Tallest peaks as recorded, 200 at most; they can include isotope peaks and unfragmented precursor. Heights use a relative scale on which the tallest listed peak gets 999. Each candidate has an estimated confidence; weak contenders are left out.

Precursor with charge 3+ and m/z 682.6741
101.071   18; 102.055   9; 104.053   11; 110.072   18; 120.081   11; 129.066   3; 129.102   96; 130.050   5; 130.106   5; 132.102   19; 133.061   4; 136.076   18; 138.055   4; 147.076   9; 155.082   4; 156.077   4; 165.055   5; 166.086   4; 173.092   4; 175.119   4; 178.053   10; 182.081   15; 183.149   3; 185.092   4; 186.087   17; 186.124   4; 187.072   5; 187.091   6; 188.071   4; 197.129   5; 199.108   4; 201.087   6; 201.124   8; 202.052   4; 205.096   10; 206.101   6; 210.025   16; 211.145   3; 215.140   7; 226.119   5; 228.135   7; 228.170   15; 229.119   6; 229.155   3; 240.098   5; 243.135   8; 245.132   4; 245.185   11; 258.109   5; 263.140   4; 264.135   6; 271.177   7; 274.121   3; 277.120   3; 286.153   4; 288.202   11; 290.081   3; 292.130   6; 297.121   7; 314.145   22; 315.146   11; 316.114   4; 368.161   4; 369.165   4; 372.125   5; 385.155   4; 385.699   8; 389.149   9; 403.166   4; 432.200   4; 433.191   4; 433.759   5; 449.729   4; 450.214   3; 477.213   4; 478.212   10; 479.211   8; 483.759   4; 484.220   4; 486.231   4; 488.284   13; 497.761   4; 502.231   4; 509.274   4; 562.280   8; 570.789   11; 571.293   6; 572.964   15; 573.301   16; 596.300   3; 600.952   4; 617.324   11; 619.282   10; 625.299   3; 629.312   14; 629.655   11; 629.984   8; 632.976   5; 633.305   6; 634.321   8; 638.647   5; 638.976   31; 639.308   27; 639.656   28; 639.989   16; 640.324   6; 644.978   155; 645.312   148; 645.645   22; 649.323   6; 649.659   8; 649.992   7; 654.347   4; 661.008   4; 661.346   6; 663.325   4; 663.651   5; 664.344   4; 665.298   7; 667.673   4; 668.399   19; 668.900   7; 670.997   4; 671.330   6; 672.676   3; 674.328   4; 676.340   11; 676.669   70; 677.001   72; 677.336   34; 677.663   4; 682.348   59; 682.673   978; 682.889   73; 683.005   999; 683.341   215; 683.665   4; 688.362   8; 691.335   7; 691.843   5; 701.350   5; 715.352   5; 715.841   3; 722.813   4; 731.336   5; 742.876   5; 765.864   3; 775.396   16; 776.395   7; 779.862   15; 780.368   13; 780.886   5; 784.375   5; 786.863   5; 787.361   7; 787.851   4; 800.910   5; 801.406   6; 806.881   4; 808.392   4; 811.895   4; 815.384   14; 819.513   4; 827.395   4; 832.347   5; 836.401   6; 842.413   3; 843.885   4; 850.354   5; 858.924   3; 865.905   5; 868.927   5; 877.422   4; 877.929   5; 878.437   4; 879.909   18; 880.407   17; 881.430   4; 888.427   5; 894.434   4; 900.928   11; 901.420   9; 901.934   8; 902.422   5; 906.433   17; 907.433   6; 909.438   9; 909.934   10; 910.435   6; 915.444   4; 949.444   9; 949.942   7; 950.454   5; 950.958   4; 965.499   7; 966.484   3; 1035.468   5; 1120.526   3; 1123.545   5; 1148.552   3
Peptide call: EAERQRQLEMSAEAERL 99%
Modified residues: none
Elemental formula: C82H140N28O31S
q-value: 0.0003
Source protein: Plectin (PLEC, Q15149)
Neutral mass: 2045.000 Da
Identified fragments:
683.005	prec^3 isotope
682.673	prec^3
683.341	prec^3 2nd isotope
677.001	prec-H2O^3 isotope
676.669	prec-H2O^3
677.336	prec-H2O^3 2nd isotope
639.656	y16^3
132.102	y1
101.071	imm. Q
879.909	b15^2
880.407	b15^2 isotope
906.433	y8
775.396	y7
639.989	y16^3 isotope
573.301	y14^3 isotope
572.964	y14^3
779.862	b13^2
815.384	b14^2
780.368	b13^2 isotope
488.284	y4
617.324	y5
288.202	y2
104.053	imm. M
570.789	b9^2
949.444	b16-NH3^2
102.055	a1
688.362	y6
385.699	b6^2
562.280	b9-NH3^2
776.395	y7 isotope
271.177	y2-NH3
949.942	b16-NH3^2 isotope
201.087	b2
907.433	y8 isotope
640.324	y16^3 2nd isotope
671.330	y6-NH3
571.293	b9^2 isotope
780.886	y13^2
1035.468	y9
715.352	b12^2
1123.545	b9-NH3
888.427	y8-H2O
486.231	b4
497.761	b8-NH3^2
449.729	b7^2
173.092	a2
502.231	QLEM internal
806.881	b14-NH3^2
881.430	b7-NH3
1148.552	y10

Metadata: Origin (species): Homo sapiens. Enzymatic digestion was performed using chymotrypsin. How were the spectra acquired? On Q Exactive Plus, using HCD.